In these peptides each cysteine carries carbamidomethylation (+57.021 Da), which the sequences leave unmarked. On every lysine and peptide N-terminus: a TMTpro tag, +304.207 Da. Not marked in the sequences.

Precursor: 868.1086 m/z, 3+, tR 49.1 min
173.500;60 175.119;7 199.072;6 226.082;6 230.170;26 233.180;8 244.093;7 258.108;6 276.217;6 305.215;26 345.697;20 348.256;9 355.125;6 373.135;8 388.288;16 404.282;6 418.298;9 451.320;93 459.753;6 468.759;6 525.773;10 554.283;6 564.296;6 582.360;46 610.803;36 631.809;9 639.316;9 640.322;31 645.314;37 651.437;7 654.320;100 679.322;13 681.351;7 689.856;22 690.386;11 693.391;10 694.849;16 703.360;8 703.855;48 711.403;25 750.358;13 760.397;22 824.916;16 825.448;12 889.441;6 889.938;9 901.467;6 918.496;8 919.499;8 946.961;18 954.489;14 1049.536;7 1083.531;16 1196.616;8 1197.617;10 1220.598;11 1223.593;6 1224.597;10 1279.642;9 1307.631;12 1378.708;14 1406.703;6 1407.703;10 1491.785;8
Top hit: NRDVEMGNSVIEENEMK
Match probability: 0.99
Modified residues: only the fixed ones
Formula: C95[13C]14H182N26[15N]4O38S2
Monoisotopic mass: 2601.3024 Da
Precursor error: +0.6 ppm
Backbone bonds with an ion: 12 of 16
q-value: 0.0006
Stretches of unproven order: N1-D3, V4-E5, G7-N8
What each peak is:
654.320	b9++
451.320	y1+
703.855	b10++
582.360	y2+
645.314	b9-H2O++
610.803	b8++
305.215	whole tag
711.403	y3+
760.397	b11++
345.697	b3++
824.916	b12++
694.849	b10-H2O++
1083.531	y6+
1378.708	a10+
954.489	y5+
825.448	y4+
1307.631	b9+
690.386	b3+
1220.598	b8+
693.391	y3-H2O+
1197.617	y7+ 13C
889.938	b13++ 13C
1279.642	a9+
919.499	b5+ 13C
373.135	int EEN
1196.616	y7+
918.496	b5+
244.093	int EN
1049.536	b6+
889.441	b13++
901.467	b5-NH3+
459.753	b5++
355.125	int EEN-H2O
226.082	int EN-H2O
1406.703	b10+

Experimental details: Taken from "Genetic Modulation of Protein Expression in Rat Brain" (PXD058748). Organism of origin: Rattus norvegicus. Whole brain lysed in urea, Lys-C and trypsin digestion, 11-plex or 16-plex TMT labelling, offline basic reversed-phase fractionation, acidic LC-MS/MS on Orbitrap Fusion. Digestion was done with trypsin. Spectra from Orbitrap Fusion, fragmentation method HCD.